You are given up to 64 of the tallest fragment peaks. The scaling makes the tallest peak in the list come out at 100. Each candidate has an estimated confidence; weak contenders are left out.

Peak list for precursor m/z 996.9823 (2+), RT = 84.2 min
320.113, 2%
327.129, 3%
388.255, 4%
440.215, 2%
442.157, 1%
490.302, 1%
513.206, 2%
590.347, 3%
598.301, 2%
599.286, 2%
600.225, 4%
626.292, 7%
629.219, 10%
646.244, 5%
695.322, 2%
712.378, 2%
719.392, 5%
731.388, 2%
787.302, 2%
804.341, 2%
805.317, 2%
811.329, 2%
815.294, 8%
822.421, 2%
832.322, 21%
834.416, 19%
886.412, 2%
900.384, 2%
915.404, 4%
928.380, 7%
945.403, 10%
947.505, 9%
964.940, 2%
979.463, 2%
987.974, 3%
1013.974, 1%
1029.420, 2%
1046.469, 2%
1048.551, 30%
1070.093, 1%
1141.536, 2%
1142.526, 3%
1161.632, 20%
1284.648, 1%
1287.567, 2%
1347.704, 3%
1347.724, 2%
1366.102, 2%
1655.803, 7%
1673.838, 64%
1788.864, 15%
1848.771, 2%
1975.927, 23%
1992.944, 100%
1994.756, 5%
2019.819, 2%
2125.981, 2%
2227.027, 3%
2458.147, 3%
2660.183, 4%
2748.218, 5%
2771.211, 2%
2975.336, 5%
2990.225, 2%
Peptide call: GFDPDNWLTIDETTGAIK (confidence 0.99)
Error: +1.2 ppm
Matched intensity: 78%
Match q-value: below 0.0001
Measured neutral mass: 1991.950 Da
Order not shown by the fragments: G1-F2, P4-D5, G15-K18
Ions assigned: 1992.944 -> precursor; 1673.838 -> y15; 1048.551 -> y10; 832.322 -> b7; 1161.632 -> y11; 834.416 -> y8; 1788.864 -> y16; 629.219 -> b6-NH3; 945.403 -> b8; 947.505 -> y9; 815.294 -> b7-NH3; 626.292 -> internal PDNWL; 928.380 -> b8-NH3; 1655.803 -> y15-H2O; 719.392 -> y7; 646.244 -> b6; 388.255 -> y4; 327.129 -> internal PDN; 590.347 -> y6; 987.974 -> precursor-H2O(2+); 1142.526 -> b10-NH3; 513.206 -> internal PDNW; 1141.536 -> b10-H2O; 1347.724 -> y12; 731.388 -> y13(2+); 886.412 -> y16-NH3(2+); 1029.420 -> b9-NH3; 1046.469 -> b9; 442.157 -> internal DPDN

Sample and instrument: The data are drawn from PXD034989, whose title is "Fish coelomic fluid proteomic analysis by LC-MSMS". Proteins were subjected to digestion with trypsin. The instrument in this experiment was timsTOF Pro.